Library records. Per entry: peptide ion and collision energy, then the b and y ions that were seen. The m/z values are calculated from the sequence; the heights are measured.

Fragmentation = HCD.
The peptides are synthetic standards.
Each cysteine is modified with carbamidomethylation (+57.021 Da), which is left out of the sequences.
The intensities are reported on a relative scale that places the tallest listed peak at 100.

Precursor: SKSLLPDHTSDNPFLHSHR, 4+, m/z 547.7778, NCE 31
  (175.1190 47) (y1+)
  (216.1343 64) (b2+)
  (268.6380 19) (y4++)
  (303.1663 9) (b3+)
  (312.1779 7) (y2+)
  (325.1801 7) (y5++)
  (399.2099 43) (y3+)
  (447.2407 27) (y7++)
  (483.2324 22) (y12+++)
  (490.2640 25) (b9++)
  (504.2621 36) (y8++)
  (536.2688 100) (y4+)
  (553.9256 73) (y14+++)
  (591.6203 33) (y15+++)
  (605.2916 33) (y10++)
  (648.3149 56) (b12++)
  (649.3528 77) (y5+)
  (655.8154 43) (y11++)
  (658.3256 27) (y17+++)
  (724.3449 22) (y12++)
  (781.8584 8) (y13++)
  (796.4213 10) (y6+)
  (830.3848 75) (y14++)
  (893.4741 20) (y7+)
  (1007.4925 6) (b18++)
  (1007.5170 6) (y8+)

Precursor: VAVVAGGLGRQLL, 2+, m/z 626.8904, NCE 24
  (132.1019 4) (y1+)
  (171.1128 30) (b2+)
  (245.1860 8) (y2+)
  (270.1812 69) (b3+)
  (369.2496 31) (b4+)
  (373.2445 3) (y3+)
  (407.2507 1) (y8++)
  (440.2867 31) (b5+)
  (440.7718 4) (b10++)
  (442.7693 5) (y9++)
  (492.3035 9) (y10++)
  (497.3082 10) (b6+)
  (504.8011 44) (b11++)
  (529.3456 5) (y4+)
  (541.8376 14) (y11++)
  (554.3297 6) (b7+)
  (561.3431 17) (b12++)
  (577.3562 2) (y12++)
  (586.3671 34) (y5+)
  (667.4138 10) (b8+)
  (699.4512 9) (y6+)
  (724.4352 2) (b9+)
  (756.4727 26) (y7+)
  (813.4941 100) (y8+)
  (880.5363 12) (b10+)
  (884.5312 92) (y9+)
  (983.5997 42) (y10+)
  (1008.5949 24) (b11+)
  (1082.6681 10) (y11+)
  (1121.6790 3) (b12+)
  (1153.7052 2) (y12+)

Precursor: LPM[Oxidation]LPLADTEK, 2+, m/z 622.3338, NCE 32
  (147.1128 22) (y1+)
  (211.1441 16) (b2+)
  (358.1795 22) (b3+)
  (377.2031 9) (y3+)
  (387.2056 3) (y7++)
  (471.2636 10) (b4+)
  (492.2300 5) (y4+)
  (563.2672 4) (y5+)
  (565.7917 100) (y10++)
  (676.3512 4) (y6+)
  (773.4039 60) (y7+)
  (886.4880 22) (y8+)
  (1033.5234 17) (y9+)

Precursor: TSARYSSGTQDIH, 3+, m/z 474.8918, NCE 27
  (156.0768 94) (y1+)
  (189.0870 29) (b2+)
  (208.6162 1) (b4++)
  (256.6268 3) (y4++)
  (269.1608 57) (y2+)
  (290.1479 2) (b5++)
  (307.1506 10) (y5++)
  (333.6639 3) (b6++)
  (335.6614 2) (y6++)
  (377.1799 2) (b7++)
  (379.1774 1) (y7++)
  (384.1878 20) (y3+)
  (405.6907 2) (b8++)
  (416.2252 5) (b4+)
  (456.2145 4) (b9++)
  (512.2463 24) (y4+)
  (577.7573 2) (b11++)
  (579.2885 7) (b5+)
  (582.2756 7) (y10++)
  (613.2940 15) (y5+)
  (617.7942 89) (y11++)
  (634.2993 8) (b12++)
  (661.3102 100) (y12++)
  (666.3206 23) (b6+)
  (670.3155 20) (y6+)
  (753.3526 14) (b7+)
  (757.3475 11) (y7+)
  (810.3741 22) (b8+)
  (844.3795 2) (y8+)
  (911.4218 5) (b9+)
  (1007.4429 2) (y9+)
  (1154.5072 3) (b11+)

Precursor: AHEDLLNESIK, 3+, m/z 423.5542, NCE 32
  (147.1128 36) (y1+)
  (209.1033 55) (b2+)
  (260.1969 24) (y2+)
  (338.1459 12) (b3+)
  (347.2289 28) (y3+)
  (453.1729 100) (b4+)
  (476.2715 18) (y4+)
  (566.2569 94) (b5+)
  (590.3144 79) (y5+)
  (679.3409 8) (b6+)
  (703.3985 7) (y6+)
  (793.3839 4) (b7+)

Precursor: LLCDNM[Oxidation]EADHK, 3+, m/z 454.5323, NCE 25
  (147.1128 4) (y1+)
  (200.1030 1) (y3++)
  (227.1754 15) (b2+)
  (235.6215 1) (y4++)
  (284.1717 8) (y2+)
  (373.6605 1) (y6++)
  (387.2061 2) (b3+)
  (399.1987 4) (y3+)
  (430.6820 4) (y7++)
  (470.2358 7) (y4+)
  (488.1955 5) (y8++)
  (568.2108 100) (y9++)
  (599.2784 7) (y5+)
  (624.7528 39) (y10++)
  (746.3138 1) (y6+)
  (860.3567 4) (y7+)
  (975.3836 3) (y8+)

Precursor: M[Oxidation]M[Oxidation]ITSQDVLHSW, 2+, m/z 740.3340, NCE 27
  (205.0972 5) (y1+)
  (292.1292 13) (y2+)
  (295.0781 100) (b2+)
  (408.1621 47) (b3+)
  (429.1881 51) (y3+)
  (509.2098 20) (b4+)
  (536.7565 1) (y9++)
  (542.2722 20) (y4+)
  (593.2986 2) (y10++)
  (594.7730 22) (b10++)
  (596.2418 2) (b5+)
  (638.2890 23) (b11++)
  (641.3406 13) (y5+)
  (666.8163 3) (y11++)
  (724.3004 4) (b6+)
  (756.3675 17) (y6+)
  (839.3274 7) (b7+)
  (884.4261 12) (y7+)
  (938.3958 7) (b8+)
  (971.4581 44) (y8+)
  (1051.4799 8) (b9+)
  (1072.5059 97) (y9+)
  (1185.5898 51) (y10+)
  (1188.5388 2) (b10+)
  (1275.5708 1) (b11+)
  (1332.6252 4) (y11+)

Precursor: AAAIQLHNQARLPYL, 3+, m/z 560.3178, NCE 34
  (132.1019 37) (y1+)
  (143.0815 100) (b2+)
  (214.1186 40) (b3+)
  (295.1652 10) (y2+)
  (327.2027 8) (b4+)
  (392.2180 31) (y3+)
  (505.3021 7) (y4+)
  (556.3040 58) (y9++)
  (587.8256 9) (b11++)
  (612.8460 27) (y10++)
  (644.3677 10) (b12++)
  (661.4032 17) (y5+)
  (676.8753 18) (y11++)
  (692.8940 4) (b13++)
  (732.4403 24) (y6+)
  (733.4174 36) (y12++)
  (768.9359 61) (y13++)
  (774.4257 4) (b14++)
  (804.4545 20) (y14++)
  (860.4988 31) (y7+)
  (974.5418 75) (y8+)
  (1111.6007 65) (y9+)
  (1224.6848 24) (y10+)
  (1352.7433 9) (y11+)

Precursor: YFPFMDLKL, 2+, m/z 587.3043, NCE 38
  (132.1019 19) (y1+)
  (260.1969 100) (y2+)
  (311.1390 21) (b2+)
  (373.2809 49) (y3+)
  (432.2384 24) (y7++)
  (488.3079 22) (y4+)
  (619.3484 42) (y5+)
  (766.4167 48) (y6+)
  (863.4695 76) (y7+)